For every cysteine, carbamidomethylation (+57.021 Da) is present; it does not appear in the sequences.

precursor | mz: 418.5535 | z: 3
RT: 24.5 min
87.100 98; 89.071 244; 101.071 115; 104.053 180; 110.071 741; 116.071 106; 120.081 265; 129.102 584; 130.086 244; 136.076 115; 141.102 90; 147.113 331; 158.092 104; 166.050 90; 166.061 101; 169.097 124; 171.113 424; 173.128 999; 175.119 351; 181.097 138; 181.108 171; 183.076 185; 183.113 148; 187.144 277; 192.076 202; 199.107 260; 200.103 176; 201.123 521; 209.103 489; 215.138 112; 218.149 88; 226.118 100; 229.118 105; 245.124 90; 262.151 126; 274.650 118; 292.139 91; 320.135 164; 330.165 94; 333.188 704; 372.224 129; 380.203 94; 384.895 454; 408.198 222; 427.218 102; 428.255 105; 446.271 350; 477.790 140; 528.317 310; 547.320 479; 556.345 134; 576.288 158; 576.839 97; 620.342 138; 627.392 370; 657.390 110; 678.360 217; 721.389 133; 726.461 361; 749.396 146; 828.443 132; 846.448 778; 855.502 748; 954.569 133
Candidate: AQAHPAMTLASR - 0.99
Mods: none; Error: +3.2 ppm; Explained intensity: 34%; Bonds covered: 9 of 11; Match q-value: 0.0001; Species: Sparus aurata; Order not shown by the fragments: A1-Q2, A3-H4
Fragment assignments: 101.071 -> imm Q; 104.053 -> imm M; 110.071 -> imm H; 158.092 -> y1-NH3; 175.119 -> y1; 183.076 -> b2-NH3; 200.103 -> b2; 245.124 -> y2-NH3; 262.151 -> y2; 333.188 -> y3; 380.203 -> a4; 408.198 -> b4; 446.271 -> y4; 547.320 -> y5; 576.288 -> b6; 678.360 -> y6; 749.396 -> y7; 828.443 -> y8-H2O; 846.448 -> y8
Further peaks fit a co-eluting peptide: TPTVEVVRPQK, 3+, precursor 418.58. Ions: 147.113 -> y1; 199.107 -> b2; 372.224 -> y3; 627.392 -> y5; 726.461 -> y6; 855.502 -> y7; 954.569 -> y8

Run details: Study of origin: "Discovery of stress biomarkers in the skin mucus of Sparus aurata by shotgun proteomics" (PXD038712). Sample organism: Sparus aurata. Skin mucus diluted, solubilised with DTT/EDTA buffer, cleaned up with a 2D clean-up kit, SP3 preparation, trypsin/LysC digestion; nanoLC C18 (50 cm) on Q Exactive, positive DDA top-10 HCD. Protein digestion was performed with trypsin. The peptides were measured on Q Exactive.